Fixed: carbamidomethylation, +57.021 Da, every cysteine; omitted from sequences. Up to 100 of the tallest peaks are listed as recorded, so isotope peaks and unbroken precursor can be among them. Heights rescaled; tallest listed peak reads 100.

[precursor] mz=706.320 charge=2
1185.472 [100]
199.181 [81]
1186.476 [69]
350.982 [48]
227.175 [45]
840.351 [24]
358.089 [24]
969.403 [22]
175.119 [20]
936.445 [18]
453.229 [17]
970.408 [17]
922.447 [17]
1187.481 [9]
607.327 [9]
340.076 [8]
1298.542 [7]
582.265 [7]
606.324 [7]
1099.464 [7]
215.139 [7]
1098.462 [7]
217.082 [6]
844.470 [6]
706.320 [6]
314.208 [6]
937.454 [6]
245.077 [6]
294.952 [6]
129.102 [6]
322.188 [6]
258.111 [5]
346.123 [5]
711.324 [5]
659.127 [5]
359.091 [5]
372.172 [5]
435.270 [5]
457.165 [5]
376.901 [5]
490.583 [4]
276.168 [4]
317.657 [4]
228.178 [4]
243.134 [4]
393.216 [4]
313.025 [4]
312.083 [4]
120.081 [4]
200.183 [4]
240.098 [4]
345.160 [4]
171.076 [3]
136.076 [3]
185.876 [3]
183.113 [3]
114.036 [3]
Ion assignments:
ion	m/z
F immonium	120.081
y1	175.119
a2	199.181
a2 iso1	200.183
SE internal	217.082
b2	227.175
b2 iso1	228.178
b3	314.208
y2	322.188
SEE internal	346.123
y3	453.229
y4	582.265
precursor 2+	706.320
y5	711.324
y6	840.351
y7	969.403
y7 iso1	970.408
y8	1098.462
y8 iso1	1099.464
y9	1185.472
y9 iso1	1186.476
y9 iso2	1187.481
y10	1298.542
Possible identities:
#1 ILSEEEQ(+0.98)EMFR, probability 0.90
Modified residues: deamidation on Q7
Molecular formula: C60H94N14O23S
From protein: Serine/threonine-protein kinase N2 (PKN2, Q16513)
Protein's organism: Homo sapiens
Order taken from the database: none

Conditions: Species sampled: Homo sapiens. Digestion: trypsin. The fragments were produced by HCD.